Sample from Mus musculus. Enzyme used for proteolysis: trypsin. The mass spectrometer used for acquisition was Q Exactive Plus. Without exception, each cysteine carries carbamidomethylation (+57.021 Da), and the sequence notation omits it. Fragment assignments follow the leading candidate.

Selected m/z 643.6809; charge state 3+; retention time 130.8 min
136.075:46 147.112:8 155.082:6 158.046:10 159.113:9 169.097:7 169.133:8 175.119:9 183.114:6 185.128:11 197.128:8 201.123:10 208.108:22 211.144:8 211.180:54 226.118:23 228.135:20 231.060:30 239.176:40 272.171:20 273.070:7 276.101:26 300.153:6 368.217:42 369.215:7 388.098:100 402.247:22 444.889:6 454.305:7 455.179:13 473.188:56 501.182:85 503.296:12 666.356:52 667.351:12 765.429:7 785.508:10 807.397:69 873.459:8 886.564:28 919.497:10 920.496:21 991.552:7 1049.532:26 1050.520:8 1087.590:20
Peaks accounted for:
y1: 175.119
y4: 402.247
y5: 503.296
y6: 666.356
y7: 765.429
y9: 919.497
y11: 1087.590
b3: 228.135
b5: 454.305
y18-18^2+: 920.496
b11-18: 1049.532
int. PAG: 226.118
Y immonium: 136.075
First choice: AGVLLVCEPAGPVYTGGLR
Probability correct: 0.99
Next best: none
Modified residues: only the fixed ones
Elemental formula: C86H141N23O25S
Cleavages seen: 9 of 18
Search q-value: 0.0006
From protein: Octanoyl-[acyl-carrier-protein]:protein N-octanoyltransferase LIPT2, mitochondrial (Lipt2, Q9D009)
Protein's organism: Mus musculus